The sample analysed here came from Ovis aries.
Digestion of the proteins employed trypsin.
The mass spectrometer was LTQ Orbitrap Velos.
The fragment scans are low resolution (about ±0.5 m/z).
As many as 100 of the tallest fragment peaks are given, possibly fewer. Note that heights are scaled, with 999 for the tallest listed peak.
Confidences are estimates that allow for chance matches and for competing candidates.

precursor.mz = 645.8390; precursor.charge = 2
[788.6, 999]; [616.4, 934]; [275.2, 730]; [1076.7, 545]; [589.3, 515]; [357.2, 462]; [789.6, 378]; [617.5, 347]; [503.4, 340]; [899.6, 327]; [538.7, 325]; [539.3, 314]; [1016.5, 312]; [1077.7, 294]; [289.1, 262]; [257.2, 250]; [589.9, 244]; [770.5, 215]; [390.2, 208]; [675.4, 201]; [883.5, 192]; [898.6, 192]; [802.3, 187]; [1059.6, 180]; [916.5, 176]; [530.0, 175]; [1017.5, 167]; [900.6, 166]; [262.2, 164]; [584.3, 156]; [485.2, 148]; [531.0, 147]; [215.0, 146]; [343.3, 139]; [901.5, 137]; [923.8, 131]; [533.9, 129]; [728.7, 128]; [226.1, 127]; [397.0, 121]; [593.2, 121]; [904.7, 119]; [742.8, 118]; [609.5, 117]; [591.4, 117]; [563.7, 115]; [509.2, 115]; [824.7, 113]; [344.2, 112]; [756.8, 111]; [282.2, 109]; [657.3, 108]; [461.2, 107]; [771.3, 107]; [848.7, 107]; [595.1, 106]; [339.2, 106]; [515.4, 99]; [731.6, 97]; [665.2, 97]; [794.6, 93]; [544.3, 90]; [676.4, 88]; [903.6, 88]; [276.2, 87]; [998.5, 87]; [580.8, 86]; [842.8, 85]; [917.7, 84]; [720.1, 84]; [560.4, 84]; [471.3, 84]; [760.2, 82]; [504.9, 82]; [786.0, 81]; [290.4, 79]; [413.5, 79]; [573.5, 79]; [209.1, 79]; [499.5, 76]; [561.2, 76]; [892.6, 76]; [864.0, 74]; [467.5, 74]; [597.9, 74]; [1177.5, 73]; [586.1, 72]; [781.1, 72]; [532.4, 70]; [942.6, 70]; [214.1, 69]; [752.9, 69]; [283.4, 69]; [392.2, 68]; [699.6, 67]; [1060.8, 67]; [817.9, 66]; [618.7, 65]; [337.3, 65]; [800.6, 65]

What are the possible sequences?
ITC[+57.0215]QGDLLDKK (prob. 99%)

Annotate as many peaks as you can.
215.0 → b2
257.2 → y2-H2O
275.2 → y2
357.2 → b3-H2O
390.2 → y3
503.4 → y4 or b4
532.4 → a5
538.7 → y9++
560.4 → b5
589.3 → y10++
616.4 → y5
617.5 → y5 13C
657.3 → b6-H2O
675.4 → b6
676.4 → b6 13C
731.6 → y6
770.5 → b7-H2O or y7-H2O
788.6 → y7
789.6 → y7 13C
883.5 → b8-H2O
898.6 → y8-H2O
916.5 → y8
917.7 → y8 13C
998.5 → b9-H2O
1016.5 → b9
1017.5 → b9 13C
1059.6 → y9-NH3
1060.8 → y9-NH3 13C
1076.7 → y9
1077.7 → y9 13C
1177.5 → y10